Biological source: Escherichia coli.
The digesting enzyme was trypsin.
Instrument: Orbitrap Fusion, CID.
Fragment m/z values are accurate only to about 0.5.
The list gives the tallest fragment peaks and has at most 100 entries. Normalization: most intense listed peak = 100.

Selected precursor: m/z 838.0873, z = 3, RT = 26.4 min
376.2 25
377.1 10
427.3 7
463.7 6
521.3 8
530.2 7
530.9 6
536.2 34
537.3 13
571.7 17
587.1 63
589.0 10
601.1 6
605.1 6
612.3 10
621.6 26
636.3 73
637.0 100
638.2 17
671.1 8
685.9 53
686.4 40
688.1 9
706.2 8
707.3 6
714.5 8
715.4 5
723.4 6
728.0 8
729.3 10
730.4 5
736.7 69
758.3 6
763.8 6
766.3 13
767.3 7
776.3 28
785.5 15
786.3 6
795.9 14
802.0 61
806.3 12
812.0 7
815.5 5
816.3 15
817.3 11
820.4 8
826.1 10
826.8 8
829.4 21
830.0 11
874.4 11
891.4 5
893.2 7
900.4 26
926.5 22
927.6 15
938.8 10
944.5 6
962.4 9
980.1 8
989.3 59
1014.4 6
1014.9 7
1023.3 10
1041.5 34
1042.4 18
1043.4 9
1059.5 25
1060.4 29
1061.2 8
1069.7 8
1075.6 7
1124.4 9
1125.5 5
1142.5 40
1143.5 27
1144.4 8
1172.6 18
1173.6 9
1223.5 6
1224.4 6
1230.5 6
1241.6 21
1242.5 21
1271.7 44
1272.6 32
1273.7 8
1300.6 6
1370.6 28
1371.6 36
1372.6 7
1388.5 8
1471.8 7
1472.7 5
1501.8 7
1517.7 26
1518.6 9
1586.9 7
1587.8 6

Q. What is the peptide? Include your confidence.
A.
1. [TMT6plex]-QIEESGADLVVTDC[Carbamidomethyl]ETC[Carbamidomethyl]K[TMT6plex], 0.99

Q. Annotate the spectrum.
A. y1 = 376.2, y5++ = 463.7, y2 = 536.2, y2 isotope = 537.3, y7++ = 571.7, b9++ = 587.1, b10++ = 636.3, b11++ = 685.9, b4 = 729.3, b4 isotope = 730.4, b12++ = 736.7, y4 = 766.3, y4 isotope = 767.3, b5 = 816.3, y12++ = 820.4, b14++ = 874.4, y5 = 926.5, y5 isotope = 927.6, b15++ = 938.8, b7 = 944.5, b16-H2O++ = 980.1, b16++ = 989.3, y6 = 1041.5, b8 = 1059.5, y7-H2O = 1124.4, y7 = 1142.5, y7 isotope = 1143.5, b9 = 1172.6, b9 isotope = 1173.6, y8-H2O = 1223.5, y8 = 1241.6, y8 isotope = 1242.5, b10 = 1271.7, b10 isotope = 1272.6, b11 = 1370.6, b12 = 1471.8, b12 isotope = 1472.7, b13 = 1586.9, b13 isotope = 1587.8

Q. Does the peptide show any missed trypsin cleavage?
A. No site was missed.

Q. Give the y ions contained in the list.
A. y1, y2, y4, y5, y6, y7, y8 and y12.

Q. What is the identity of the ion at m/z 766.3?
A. For m/z 766.3, the assignment is y4: the last 4 residues (ETCK), charge 1+.